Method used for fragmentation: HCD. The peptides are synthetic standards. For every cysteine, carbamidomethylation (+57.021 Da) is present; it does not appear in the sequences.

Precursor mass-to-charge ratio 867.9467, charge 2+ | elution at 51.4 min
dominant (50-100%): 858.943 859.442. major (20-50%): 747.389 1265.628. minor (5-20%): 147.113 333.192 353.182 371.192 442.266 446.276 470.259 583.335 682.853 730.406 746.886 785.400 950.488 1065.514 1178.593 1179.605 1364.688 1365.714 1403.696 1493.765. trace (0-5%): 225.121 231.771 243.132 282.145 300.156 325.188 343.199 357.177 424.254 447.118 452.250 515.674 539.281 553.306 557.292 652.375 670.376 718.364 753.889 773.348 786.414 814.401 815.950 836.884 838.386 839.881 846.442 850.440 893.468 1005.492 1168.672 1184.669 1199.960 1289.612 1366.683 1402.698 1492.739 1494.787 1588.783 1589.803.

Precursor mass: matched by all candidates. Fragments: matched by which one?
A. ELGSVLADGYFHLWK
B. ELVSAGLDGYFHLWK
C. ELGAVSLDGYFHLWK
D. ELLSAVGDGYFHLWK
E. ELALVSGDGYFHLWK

C

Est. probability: 99%
Assignments:
y1: 147.113
b2-18: 225.121
b2: 243.132
b3-18: 282.145
b3: 300.156
y2: 333.192
a4: 343.199
b4-18: 353.182
b4: 371.192
a5: 442.266
y3: 446.276
b5-18: 452.250
b5: 470.259
b6-18: 539.281
b6: 557.292
y4: 583.335
b7: 670.376
y11^2: 682.853
y12^2: 718.364
y5: 730.406
y13^2: 746.886
y13^2 13C: 747.389
b8: 785.400
precursor-18^2: 858.943
precursor-18^2 13C: 859.442
y6: 893.468
y7: 950.488
b10: 1005.492
y8: 1065.514
y9: 1178.593
y9 13C: 1179.605
y10: 1265.628
b12: 1289.612
y11: 1364.688
b13: 1402.698
b13 13C: 1403.696
y13: 1492.739
b14: 1588.783